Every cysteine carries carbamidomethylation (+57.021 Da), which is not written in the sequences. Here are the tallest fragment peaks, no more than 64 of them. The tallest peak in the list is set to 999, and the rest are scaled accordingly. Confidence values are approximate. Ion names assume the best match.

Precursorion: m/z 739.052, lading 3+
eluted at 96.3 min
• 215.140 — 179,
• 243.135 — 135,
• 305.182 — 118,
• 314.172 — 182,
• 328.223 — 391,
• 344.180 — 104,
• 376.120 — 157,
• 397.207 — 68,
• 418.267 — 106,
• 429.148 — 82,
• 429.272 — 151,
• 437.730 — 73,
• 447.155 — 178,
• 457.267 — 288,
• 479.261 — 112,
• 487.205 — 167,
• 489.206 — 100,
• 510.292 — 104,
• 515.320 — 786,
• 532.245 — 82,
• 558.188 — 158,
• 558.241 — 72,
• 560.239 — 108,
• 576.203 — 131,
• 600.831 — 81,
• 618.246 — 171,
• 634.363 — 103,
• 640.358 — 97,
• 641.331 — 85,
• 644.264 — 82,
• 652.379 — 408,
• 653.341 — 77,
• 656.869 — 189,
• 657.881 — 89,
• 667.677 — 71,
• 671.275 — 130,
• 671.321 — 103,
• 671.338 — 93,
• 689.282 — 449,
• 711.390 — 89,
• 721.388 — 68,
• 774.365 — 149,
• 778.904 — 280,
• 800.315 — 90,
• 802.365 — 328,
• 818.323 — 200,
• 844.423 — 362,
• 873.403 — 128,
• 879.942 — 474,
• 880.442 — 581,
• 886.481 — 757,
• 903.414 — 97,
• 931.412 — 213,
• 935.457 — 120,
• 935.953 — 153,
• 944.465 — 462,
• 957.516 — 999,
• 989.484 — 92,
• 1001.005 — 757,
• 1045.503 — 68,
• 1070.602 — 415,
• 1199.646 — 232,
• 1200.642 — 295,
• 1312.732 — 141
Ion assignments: y3 +ASK 305.182; y4 +L 418.267; y5 +P 515.320; y6 +H 652.379; y8 +FS 886.481; y9 +A 957.516; y9^2 479.261; y10 +I 1070.602; y11 +E 1199.646; y12 +L 1312.732; y12^2 656.869; y13^2 +E 721.388; y14^2 +D 778.904; y15^2 +M 844.423; y16^2 +A 879.942; y17^2 +E 944.465; y18^2 +L 1001.005; y18^3 667.677; b2 +TL 215.140; b3 +L 328.223; b4 +E 457.267; b7 +AMD 774.365; b8 +E 903.414; y6-H2O 634.363; y17-H2O^2 935.457; y17-NH3^2 935.953; b5-H2O 510.292; b6-H2O 641.331; a4 429.272; LE internal 243.135; LEA internal 314.172; MDE internal 376.120; EAMD internal 447.155; DELE internal 487.205; MDEL internal 489.206; y16^2 M+1 880.442; y11 M+1 1200.642
Sequence: TLLEAMDELEIAFSHPLASK - 0.99
Modifications: none | Theoretical neutral mass: 2214.1242 Da | Intensity explained: 75% | Backbone bonds with an ion: 15 of 19 | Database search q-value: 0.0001 | Observed mass: 2214.134 Da | Order not fixed by the main ion series: T1-L2, F13-S14, A18-K20

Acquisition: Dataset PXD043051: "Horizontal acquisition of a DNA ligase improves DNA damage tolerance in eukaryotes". This sample is of Adineta vaga origin. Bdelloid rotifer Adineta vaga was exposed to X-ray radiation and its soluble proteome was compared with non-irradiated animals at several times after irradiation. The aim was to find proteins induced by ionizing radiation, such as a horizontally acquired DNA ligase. Sample details: material: whole animal soluble protein extract. Peptides were generated by digestion with trypsin. Measurements were performed with timsTOF Pro as the instrument.